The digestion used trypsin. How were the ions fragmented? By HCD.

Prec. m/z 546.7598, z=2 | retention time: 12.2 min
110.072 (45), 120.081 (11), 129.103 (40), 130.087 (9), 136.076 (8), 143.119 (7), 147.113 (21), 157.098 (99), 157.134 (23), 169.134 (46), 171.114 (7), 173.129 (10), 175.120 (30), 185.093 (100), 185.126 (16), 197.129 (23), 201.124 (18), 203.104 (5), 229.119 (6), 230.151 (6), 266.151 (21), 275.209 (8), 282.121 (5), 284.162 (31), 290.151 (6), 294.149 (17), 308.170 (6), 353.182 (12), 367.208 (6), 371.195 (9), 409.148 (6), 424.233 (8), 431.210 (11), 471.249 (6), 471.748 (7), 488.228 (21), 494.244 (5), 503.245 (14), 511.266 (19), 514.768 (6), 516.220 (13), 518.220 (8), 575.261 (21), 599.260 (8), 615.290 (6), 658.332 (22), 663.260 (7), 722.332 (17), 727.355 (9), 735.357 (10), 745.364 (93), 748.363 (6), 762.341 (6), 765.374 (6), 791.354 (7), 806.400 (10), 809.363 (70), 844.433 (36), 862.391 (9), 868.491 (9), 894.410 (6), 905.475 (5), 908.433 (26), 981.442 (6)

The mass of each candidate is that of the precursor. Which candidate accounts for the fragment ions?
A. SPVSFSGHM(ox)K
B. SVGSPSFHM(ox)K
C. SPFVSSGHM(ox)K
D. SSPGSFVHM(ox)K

It's A: SPVSFSGHM(ox)K. Per candidate, the matched b and y ions number 12 for A, 4 for B, 8 for C and 4 for D.

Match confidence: 0.99
What each peak is:
ion	m/z
y1 +K	147.113
y2 +M(ox)	294.149
y3 +H	431.210
y4 +G	488.228
y5 +S	575.261
y6 +F	722.332
y7 +S	809.363
y8 +V	908.433
y9^2 +P	503.245
b2 +SP	185.093
b3 +V	284.162
b4 +S	371.195
y1-H2O	129.103
y1-NH3	130.087
y2-CH4SO	230.151
y3-CH4SO	367.208
y4-CH4SO	424.233
y5-CH4SO	511.266
y6-CH4SO	658.332
y7-CH4SO	745.364
y7-H2O	791.354
y8-CH4SO	844.433
y9-CH4SO^2	471.249
y9-H2O^2	494.244
b3-H2O	266.151
b4-H2O	353.182
a2	157.098
int(PV-CO)	169.134
int(PV)	197.129
int(SGH)	282.121
Imm-H	110.072
Imm-F	120.081
y9-CH4SO^2+i	471.748